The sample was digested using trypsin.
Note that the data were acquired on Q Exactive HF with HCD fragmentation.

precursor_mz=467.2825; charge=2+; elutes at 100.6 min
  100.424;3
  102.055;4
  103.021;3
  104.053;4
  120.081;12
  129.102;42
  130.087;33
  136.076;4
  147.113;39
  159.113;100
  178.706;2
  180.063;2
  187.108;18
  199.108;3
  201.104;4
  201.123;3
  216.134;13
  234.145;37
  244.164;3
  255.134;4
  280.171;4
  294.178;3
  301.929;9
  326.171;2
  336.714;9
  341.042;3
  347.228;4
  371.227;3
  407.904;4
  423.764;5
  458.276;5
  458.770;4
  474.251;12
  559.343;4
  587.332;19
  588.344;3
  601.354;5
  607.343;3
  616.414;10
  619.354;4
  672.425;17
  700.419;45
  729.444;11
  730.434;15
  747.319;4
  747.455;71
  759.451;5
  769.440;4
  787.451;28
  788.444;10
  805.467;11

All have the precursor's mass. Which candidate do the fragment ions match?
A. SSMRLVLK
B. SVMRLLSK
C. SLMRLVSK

Selected: B, SVMRLLSK.

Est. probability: 99%
Fragment assignments:
y1	147.113
y2	234.145
y3	347.228
y5	616.414
y6	747.455
y7(2+)	423.764
b2	187.108
b4	474.251
b5	587.332
b6	700.419
b7	787.451
y1-18	129.102
y1-17	130.087
y2-18	216.134
y6-18	729.444
y6-17	730.434
b7-18	769.440
a2	159.113
a5	559.343
a6	672.425
a7	759.451
precursor-18(2+)	458.276
precursor-17(2+)	458.770
internal LS	201.123
imm. M	104.053